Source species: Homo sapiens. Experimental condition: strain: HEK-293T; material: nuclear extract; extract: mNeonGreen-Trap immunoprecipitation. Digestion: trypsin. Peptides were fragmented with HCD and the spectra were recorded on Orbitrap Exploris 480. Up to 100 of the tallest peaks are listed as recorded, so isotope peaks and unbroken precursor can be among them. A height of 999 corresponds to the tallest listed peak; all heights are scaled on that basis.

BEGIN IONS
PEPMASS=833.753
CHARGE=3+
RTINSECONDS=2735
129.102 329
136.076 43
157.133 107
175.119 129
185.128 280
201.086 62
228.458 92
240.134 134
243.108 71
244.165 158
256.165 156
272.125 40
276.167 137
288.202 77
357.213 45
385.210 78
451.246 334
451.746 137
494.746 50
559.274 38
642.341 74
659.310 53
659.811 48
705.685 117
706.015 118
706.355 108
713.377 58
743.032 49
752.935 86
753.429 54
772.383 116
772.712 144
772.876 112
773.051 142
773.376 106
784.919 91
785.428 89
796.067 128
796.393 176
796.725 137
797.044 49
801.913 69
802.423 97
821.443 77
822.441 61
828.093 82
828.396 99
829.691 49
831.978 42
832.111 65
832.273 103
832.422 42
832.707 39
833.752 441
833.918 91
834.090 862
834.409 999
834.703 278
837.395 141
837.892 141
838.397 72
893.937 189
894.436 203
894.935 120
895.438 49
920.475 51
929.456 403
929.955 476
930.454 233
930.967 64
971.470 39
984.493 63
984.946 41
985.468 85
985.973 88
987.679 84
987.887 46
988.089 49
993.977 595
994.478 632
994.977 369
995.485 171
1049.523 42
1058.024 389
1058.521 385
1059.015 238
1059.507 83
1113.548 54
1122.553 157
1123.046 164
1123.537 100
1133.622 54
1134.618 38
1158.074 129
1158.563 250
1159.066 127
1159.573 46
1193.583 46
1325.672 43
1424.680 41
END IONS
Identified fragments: y1+ 175.119, y2+ 276.167, y8++ 494.746, y9++ 559.274, y11++ 659.310, y14++ 837.395, y15++ 893.937, y16++ 929.456, y17++ 993.977, y18++ 1058.024, y19++ 1122.553, y20++ 1158.074, y20+++ 772.383, y21++ 1193.583, b2+ 185.128, b3+ 256.165, b4+ 385.210, b6+ 642.341, b7+ 713.377, y8-NH3+ 971.470, y14-H2O++ 828.396, y17-NH3++ 985.468, y19-H2O++ 1113.548, a2+ 157.133, a4+ 357.213, precursor+++ 833.752, internal-AE 201.086, internal-QN 243.108, internal-AAE 272.125, y11++ M+1 659.811, y20+++ M+1 772.712, y20+++ M+2 773.051, precursor+++ M+1 834.090, y14++ M+1 837.892, y14++ M+2 838.397, y15++ M+1 894.436, y15++ M+2 894.935, y15++ M+3 895.438, y16++ M+1 929.955, y16++ M+2 930.454, y17-NH3++ M+1 985.973, y17++ M+1 994.478, y17++ M+2 994.977, y17++ M+3 995.485, y18++ M+1 1058.521, y18++ M+2 1059.015, y19++ M+1 1123.046
Candidates:
1. LAAEKEALEQVAEEGRQQNETR (firm, 99%)
PTMs: none; Theoretical neutral mass: 2498.2361 Da; Bonds covered: 13 of 21; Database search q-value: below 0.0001; Source protein: Inositol 1,4,5-trisphosphate receptor-interacting protein (ITPRIP, Q8IWB1); Species: Homo sapiens; Order not fixed by the main ion series: E9-V11, A12-E13, G15-E20